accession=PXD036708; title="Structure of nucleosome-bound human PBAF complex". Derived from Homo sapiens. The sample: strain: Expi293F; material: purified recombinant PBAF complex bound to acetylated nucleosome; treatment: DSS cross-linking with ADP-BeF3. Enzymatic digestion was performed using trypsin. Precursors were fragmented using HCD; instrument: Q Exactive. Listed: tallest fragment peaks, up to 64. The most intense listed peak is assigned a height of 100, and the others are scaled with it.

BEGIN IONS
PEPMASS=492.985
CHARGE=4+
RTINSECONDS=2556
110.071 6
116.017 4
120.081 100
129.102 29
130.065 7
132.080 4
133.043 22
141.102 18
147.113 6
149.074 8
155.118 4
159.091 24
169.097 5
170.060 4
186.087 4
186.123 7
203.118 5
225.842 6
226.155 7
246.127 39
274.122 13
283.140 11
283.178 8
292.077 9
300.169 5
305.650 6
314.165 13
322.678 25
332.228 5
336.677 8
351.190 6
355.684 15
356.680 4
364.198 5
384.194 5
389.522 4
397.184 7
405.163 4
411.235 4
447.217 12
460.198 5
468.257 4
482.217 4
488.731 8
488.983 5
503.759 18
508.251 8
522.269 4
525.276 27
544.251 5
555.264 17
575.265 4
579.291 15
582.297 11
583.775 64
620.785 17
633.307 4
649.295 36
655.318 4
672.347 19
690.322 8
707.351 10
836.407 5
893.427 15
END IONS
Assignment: KPGQNFMC(+57.02)LWQSC(+57.02)K(+57.02)K (0.90)
Chemical formula: C85H133N25O23S3
Calculated monoisotopic mass: 1967.9168 Da
Share of listed intensity explained: 73%
Bonds covered: 12 of 14
Source protein: AT-rich interactive domain-containing protein 2 (ARID2, Q68CP9)
Protein's organism: Homo sapiens
Peak identities: 147.113 is y1 | 332.228 is y2 | 579.291 is y4 | 707.351 is y5 | 893.427 is y6 | 447.217 is y6++ | 503.759 is y7++ | 583.775 is y8++ | 389.522 is y8+++ | 649.295 is y9++ | 226.155 is b2 | 283.178 is b3 | 411.235 is b4 | 525.276 is b5 | 672.347 is b6 | 336.677 is b6++ | 482.217 is b8++ | 129.102 is y1-H2O | 690.322 is y5-NH3 | 575.265 is y8-NH3++ | 508.251 is b5-NH3 | 655.318 is b6-NH3 | 488.731 is p-NH3++++ | 186.087 is GQ internal | 246.127 is C(+57.02)L-CO internal | 274.122 is C(+57.02)L internal | 283.140 is PGQ internal | 292.077 is MC(+57.02) internal | 300.169 is LW internal | 397.184 is PGQN internal | 405.163 is MC(+57.02)L internal | 460.198 is C(+57.02)LW internal | 544.251 is PGQNF internal | 120.081 is imm. F | 133.043 is imm. C(cam) | 159.091 is imm. W | 488.983 is p-NH3++++ 13C